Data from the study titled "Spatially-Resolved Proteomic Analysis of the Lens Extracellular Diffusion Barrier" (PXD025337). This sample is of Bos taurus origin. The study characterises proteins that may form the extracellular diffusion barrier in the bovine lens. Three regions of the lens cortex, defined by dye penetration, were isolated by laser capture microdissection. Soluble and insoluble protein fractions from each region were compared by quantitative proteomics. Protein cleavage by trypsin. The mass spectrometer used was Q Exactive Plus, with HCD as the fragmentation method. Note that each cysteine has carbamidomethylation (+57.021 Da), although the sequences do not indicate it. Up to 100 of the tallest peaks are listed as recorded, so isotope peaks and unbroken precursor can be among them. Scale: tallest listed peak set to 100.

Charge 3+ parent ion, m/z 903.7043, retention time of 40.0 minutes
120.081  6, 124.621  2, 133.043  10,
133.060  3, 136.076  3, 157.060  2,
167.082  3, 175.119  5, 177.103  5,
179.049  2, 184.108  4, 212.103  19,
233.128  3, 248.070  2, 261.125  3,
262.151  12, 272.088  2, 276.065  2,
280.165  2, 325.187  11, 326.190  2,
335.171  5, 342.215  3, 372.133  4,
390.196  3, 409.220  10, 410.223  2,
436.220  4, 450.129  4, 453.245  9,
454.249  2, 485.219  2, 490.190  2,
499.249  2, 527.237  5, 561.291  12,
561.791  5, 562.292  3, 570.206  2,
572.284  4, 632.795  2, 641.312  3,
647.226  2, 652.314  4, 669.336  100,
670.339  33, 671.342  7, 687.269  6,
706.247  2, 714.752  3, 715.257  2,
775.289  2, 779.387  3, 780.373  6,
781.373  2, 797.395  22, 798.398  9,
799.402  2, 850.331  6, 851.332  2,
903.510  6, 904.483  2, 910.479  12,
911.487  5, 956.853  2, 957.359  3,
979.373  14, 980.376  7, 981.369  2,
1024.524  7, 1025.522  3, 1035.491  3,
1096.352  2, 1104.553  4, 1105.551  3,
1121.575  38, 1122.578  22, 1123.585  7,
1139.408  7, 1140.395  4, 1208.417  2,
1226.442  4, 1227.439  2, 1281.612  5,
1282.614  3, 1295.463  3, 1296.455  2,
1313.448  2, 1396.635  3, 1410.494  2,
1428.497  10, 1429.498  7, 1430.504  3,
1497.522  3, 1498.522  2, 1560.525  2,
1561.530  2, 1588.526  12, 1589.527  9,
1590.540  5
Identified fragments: 120.08 immonium F, 133.04 immonium C(cam), 136.08 immonium Y, 175.12 y1, 177.10 a2, 184.11 int(PN-CO), 212.10 int(PN), 233.13 int(PY-CO), 248.07 int(CS), 261.13 int(PY), 262.15 y2, 276.07 int(DC), 325.19 int(PNL), 326.19 int(PNL) 13C, 335.17 y5^2, 372.13 int(CPN), 390.20 y6-H2O^2, 409.22 y3, 410.22 y3 13C, 450.13 int(CSSD), 453.25 int(PNLQ), 454.25 int(PNLQ) 13C, 485.22 int(CPNL), 490.19 b8^2, 527.24 b5, 561.29 y9^2, 561.79 y9^2 13C, 562.29 y9^2 13C2, 570.21 b9^2, 572.28 y4, 632.80 y10-NH3^2, 641.31 y10^2, 652.31 y5-NH3, 669.34 y5, 670.34 y5 13C, 671.34 y5 13C2, 687.27 b6, 714.75 b12^2, 715.26 b12^2 13C, 779.39 y6-H2O, 780.37 y6-NH3, 781.37 y6-NH3 13C, 797.40 y6, 798.40 y6 13C, 799.40 y6 13C2, 850.33 b7, 851.33 b7 13C, 910.48 y7, 911.49 y7 13C, 956.85 b16^2, 957.36 b16^2 13C, 979.37 b8, 980.38 b8 13C, 1024.52 y8, 1025.52 y8 13C, 1104.55 y9-NH3, 1105.55 y9-NH3 13C, 1121.58 y9, 1122.58 y9 13C, 1123.59 y9 13C2, 1139.41 b9, 1208.42 b10-H2O, 1226.44 b10, 1227.44 b10 13C, 1281.61 y10, 1282.61 y10 13C, 1295.46 b11-H2O, 1396.64 y11, 1410.49 b12-H2O, 1428.50 b12, 1429.50 b12 13C, 1430.50 b12 13C2, 1560.53 a13, 1561.53 a13 13C, 1588.53 b13, 1589.53 b13 13C, 1590.54 b13 13C2
Matches: {"GFQGHCYECSSDCPNLQPYFSR": 0.99}
Elemental formula: C115H161N33O38S3 | Monoisotopic mass: 2708.0842 Da | Error: +2.5 ppm | Share of listed intensity explained: 91% | From protein: Gamma-crystallin B (CRYGB, P02526) | Residues: 11-32 | Taxon: Bos taurus | Stretches of unproven order: G1-H5